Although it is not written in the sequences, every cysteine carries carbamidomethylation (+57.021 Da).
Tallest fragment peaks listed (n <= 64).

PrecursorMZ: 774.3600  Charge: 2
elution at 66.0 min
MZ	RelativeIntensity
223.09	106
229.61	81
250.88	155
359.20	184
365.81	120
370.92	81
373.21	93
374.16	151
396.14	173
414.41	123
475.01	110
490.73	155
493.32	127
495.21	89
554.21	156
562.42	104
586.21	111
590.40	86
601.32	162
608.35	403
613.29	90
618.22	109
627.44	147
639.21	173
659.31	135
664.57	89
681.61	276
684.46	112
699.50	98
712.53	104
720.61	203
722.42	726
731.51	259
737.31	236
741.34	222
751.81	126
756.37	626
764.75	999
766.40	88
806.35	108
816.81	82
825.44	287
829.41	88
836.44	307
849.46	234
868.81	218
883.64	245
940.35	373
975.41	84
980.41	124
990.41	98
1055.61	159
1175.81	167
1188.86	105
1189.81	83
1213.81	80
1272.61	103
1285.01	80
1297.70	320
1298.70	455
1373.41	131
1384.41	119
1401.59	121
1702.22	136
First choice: HIYAQVIDDTCGR [0.99]
Calculated monoisotopic mass: 1546.7198 Da; Mass error: -9.3 ppm; Explained intensity: 24%; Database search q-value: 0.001; Stretches of unproven order: H1-I2, A4-Q5, T10-R13
Marked peaks:
- y4, 493.32
- y5, 608.35
- y7, 836.44
- y11, 1297.70
- b3, 414.41
- b5, 613.29
- b6, 712.53
- b7, 825.44
- b9, 1055.61
- y3-H2O, 374.16
- y5-H2O, 590.40
- b11-H2O, 1298.70
- a2, 223.09
- a6, 684.46

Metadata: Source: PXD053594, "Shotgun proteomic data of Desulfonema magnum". The sample is from Desulfonema magnum str. Montpellier. The sample: material: cells; medium: 3-phenylpropanoate; extract: whole-cell lysate, in-solution tryptic digest (shotgun). The digestion used trypsin. Acquired on Bruker Daltonics amaZon series. Fragment tolerance: 0.5 m/z.